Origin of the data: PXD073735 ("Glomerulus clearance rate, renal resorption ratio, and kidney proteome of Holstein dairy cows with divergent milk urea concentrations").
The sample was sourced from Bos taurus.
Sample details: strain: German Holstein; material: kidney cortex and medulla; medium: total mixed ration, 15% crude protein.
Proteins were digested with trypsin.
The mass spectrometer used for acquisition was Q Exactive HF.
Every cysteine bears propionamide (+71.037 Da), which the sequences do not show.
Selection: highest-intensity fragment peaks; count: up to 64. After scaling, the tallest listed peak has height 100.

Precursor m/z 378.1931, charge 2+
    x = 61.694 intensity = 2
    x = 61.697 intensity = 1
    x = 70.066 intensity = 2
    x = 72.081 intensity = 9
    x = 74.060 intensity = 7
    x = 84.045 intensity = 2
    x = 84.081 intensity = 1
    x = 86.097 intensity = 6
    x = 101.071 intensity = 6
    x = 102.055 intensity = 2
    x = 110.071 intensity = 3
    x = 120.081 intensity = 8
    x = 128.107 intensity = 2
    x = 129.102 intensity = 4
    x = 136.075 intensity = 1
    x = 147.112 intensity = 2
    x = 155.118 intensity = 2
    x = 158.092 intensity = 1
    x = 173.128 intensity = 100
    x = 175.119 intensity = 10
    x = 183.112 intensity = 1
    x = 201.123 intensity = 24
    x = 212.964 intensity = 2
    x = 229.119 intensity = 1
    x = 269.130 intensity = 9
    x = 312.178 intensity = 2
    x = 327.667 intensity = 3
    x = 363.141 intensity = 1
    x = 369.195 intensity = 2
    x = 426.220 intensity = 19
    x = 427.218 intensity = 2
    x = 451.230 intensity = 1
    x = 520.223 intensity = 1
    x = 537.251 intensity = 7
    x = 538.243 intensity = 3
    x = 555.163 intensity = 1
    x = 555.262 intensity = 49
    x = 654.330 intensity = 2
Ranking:
#1 TVEGGHR	99%
Mods: none; Molecular formula: C30H50N12O11; Calculated mass: 754.3722 Da; Mass error: -0.7 ppm; Matched intensity: 84%; Backbone bonds with an ion: 6 of 6; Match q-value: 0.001; Protein: Prohibitin-2 (PHB2, Q2HJ97); Position in protein: 42-48; Protein's organism: Bos taurus; Neutral mass: 754.372 Da; Peptide ends: one end was not made by the enzyme
Peak assignments:
175.119 → y1
312.178 → y2
369.195 → y3
426.220 → y4
555.262 → y5
654.330 → y6
327.667 → y6++
201.123 → b2
158.092 → y1-NH3
537.251 → y5-H2O
269.130 → y5-H2O++
183.112 → b2-H2O
74.060 → a1
173.128 → a2
229.119 → int. VE
72.081 → immonium V
84.045 → immonium E-H2O
102.055 → immonium E
110.071 → immonium H